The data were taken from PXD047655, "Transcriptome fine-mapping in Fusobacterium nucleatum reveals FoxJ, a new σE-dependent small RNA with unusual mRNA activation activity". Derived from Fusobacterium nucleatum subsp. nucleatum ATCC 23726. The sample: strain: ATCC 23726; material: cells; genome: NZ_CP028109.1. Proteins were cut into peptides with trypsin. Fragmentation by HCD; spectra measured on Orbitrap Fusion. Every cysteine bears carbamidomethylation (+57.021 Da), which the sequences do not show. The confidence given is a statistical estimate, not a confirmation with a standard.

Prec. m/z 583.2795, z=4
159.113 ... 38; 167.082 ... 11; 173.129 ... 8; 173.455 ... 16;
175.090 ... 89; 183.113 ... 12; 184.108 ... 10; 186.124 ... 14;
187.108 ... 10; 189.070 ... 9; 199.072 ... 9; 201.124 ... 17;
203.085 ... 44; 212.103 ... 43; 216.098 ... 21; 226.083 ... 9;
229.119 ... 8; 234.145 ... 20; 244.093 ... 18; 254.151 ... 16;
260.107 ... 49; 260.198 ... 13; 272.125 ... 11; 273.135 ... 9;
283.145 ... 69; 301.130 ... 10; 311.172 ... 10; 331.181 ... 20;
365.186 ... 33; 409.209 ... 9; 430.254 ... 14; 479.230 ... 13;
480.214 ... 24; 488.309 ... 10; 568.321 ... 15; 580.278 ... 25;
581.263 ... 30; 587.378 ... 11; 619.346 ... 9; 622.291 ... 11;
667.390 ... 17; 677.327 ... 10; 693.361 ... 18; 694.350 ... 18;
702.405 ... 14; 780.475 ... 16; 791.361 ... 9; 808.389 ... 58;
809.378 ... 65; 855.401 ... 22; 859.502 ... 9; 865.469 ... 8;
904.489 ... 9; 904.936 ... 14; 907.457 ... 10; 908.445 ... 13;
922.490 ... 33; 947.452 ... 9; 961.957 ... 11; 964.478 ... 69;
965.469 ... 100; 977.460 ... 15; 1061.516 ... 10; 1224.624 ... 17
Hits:
1. FYPNVCTSHSYDDRINTIK	probable
Calculated monoisotopic mass: 2329.0797 Da
Error: +3.9 ppm
Intensity explained: 12%
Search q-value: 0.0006
From protein: Biotin synthase (bioB, Q8REU0)
Protein positions: 212-230
Neutral mass: 2329.089 Da
Matched peaks:
y2: 260.198
a2: 283.145
y7++: 430.254
y14++: 855.401
y7: 859.502
y15++: 904.936
y16++: 961.957
y10: 1224.624
Further peaks fit a co-eluting peptide: AMGVDITNMSK, 2+, precursor 583.78. Ions: b2 203.085, y2 234.145, b3 260.107, y3 365.186, y4 479.230, y5 580.278, y6 693.361, y7 808.389, y8 907.457, y9 964.478